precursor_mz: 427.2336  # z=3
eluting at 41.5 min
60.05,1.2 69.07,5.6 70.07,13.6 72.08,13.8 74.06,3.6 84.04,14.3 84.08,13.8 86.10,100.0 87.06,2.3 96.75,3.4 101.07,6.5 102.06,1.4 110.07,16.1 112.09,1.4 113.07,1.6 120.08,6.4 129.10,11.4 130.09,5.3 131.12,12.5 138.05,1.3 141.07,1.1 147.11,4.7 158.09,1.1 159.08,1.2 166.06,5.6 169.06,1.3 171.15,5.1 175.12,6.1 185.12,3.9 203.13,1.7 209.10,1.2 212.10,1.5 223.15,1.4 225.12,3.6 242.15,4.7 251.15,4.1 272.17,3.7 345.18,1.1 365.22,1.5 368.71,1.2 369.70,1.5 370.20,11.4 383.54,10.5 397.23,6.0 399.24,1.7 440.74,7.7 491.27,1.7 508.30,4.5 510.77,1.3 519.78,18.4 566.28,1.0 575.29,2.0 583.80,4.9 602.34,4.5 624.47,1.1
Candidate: IQGTSGPNPRPR [99%]
Monoisotopic mass: 1278.6793 Da; Precursor error: -0.2 ppm; Intensity explained: 58%; From protein: Host cell factor Kelch-repeats domain-containing protein (TRIADDRAFT_2707, B3RXZ9); Position in protein: 15-26; Measured neutral mass: 1278.679 Da
Fragment assignments: immonium S = 60.05, immonium P = 70.07, immonium T = 74.06, immonium Q-NH3 = 84.04, immonium L/I = 86.10, immonium N = 87.06, immonium Q = 101.07, immonium R-NH3 = 112.09, int. GT-H2O = 141.07, y1-NH3 = 158.09, int. GT = 159.08, y1 = 175.12, int. PN = 212.10, b2-NH3 = 225.12, b2 = 242.15, y2 = 272.17, y6^2+ = 368.71, y7^2+ = 397.23, y8^2+ = 440.74, y9^2+ = 491.27, y4-NH3 = 508.30, y10-H2O^2+ = 510.77, y10^2+ = 519.78, y11-NH3^2+ = 575.29, y11^2+ = 583.80

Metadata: Species of origin: Trichoplax sp. H2. Sample conditions: material: whole animals. Peptides were produced with trypsin as the protease. Fragmentation by HCD; spectra measured on Q Exactive.